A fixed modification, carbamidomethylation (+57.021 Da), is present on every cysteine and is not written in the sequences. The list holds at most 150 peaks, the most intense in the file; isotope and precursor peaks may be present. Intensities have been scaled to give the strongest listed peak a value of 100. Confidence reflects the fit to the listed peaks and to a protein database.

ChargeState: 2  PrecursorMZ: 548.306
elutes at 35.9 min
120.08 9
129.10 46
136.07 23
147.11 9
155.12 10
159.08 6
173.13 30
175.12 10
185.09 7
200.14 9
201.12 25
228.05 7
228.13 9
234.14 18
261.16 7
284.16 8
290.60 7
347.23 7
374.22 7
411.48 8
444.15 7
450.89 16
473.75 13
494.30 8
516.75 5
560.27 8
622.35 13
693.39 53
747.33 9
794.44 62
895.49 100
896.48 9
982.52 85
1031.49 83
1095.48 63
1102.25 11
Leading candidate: LSTTAQFISK (very strong)
Mods: none
Formula: C49H82N12O16
Calculated monoisotopic mass: 1094.5972 Da
Matched intensity: 60%
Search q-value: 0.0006
Order not fixed by the main ion series: Q6-F7
Labelled peaks: 147.11 [y1 +K], 234.14 [y2 +S], 347.23 [y3 +I], 622.35 [y5 +QF], 693.39 [y6 +A], 794.44 [y7 +T], 895.49 [y8 +T], 982.52 [y9 +S], 201.12 [b2 +LS], 129.10 [y1-H2O], 284.16 [b3-H2O], 173.13 [a2], 261.16 [internal FI], 120.08 [imm(F)], 896.48 [y8 iso1]

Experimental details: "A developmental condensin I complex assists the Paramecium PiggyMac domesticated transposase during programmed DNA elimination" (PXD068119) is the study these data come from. The biological source of the sample is Paramecium tetraurelia. Proximity-labelled proteins separated in gel; plugs destained, reduced (DTT), alkylated (IAA), trypsin digested, ZipTip desalted; nano-LC C18 98-min gradient on Q Exactive Plus, positive mode, Top20 HCD DDA. The digest was prepared with trypsin.